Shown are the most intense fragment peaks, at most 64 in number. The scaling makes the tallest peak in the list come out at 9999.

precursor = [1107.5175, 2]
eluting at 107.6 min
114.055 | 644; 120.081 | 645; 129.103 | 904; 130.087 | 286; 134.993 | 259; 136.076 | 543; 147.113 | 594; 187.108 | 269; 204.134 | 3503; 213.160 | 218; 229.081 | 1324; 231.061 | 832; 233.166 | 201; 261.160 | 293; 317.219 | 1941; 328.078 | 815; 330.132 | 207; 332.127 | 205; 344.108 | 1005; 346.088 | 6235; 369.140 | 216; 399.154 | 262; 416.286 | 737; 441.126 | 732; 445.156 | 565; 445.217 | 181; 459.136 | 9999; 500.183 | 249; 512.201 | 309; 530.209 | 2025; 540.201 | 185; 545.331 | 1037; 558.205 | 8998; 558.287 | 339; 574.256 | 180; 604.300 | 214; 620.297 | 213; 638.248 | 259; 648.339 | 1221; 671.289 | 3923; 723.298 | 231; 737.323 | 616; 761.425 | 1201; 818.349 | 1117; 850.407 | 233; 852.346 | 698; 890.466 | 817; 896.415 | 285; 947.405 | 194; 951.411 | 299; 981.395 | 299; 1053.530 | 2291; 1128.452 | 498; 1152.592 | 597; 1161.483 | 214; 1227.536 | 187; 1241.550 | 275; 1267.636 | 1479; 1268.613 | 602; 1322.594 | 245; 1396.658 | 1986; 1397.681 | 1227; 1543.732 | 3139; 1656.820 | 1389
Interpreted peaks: y1 (147.11) | y2 (204.13) | y3 (317.22) | y4 (416.29) | y5 (545.33) | y6 (648.34) | y7 (761.43) | y8 (890.47) | y9 (1053.53) | y10 (1152.59) | y11 (1267.64) | y12 (1396.66) | y13 (1543.73) | y14 (1656.82) | b1 (114.06) | b2 (229.08) | b3 (344.11) | b4 (459.14) | b5 (558.21) | b6 (671.29) | b7 (818.35) | b8 (947.41) | b10 (1161.48) | y1-H2O (129.10) | y1-NH3 (130.09) | y2-NH3 (187.11) | b4-H2O (441.13) | b5-H2O (540.20) | a5 (530.21) | int VL (213.16) | int DD (231.06) | int LF-CO (233.17) | int LF (261.16) | int DDV (330.13) | int CEV (332.13) | int DDD (346.09) | int DDDV (445.16) | Imm-F (120.08) | Imm-Y (136.08)
Putative peptide: [Acetyl]-ADDDVLFEDVYELCEVIGK
How sure: 0.99
Chemical formula: C98H148N20O36S | Calculated mass: 2213.0086 Da | Mass error: +5.4 ppm | Cleavages seen: 18 of 18 | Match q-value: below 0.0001 | Protein's organism: Mus musculus | Measured neutral mass: 2213.020 Da | Residues the ladder does not order: none

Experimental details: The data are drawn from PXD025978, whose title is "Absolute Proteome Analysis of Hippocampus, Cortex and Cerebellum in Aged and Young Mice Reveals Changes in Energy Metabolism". Material from Mus musculus was analysed. The enzyme used for digestion was trypsin. Fragment spectra were generated by HCD and measured on Q Exactive HF.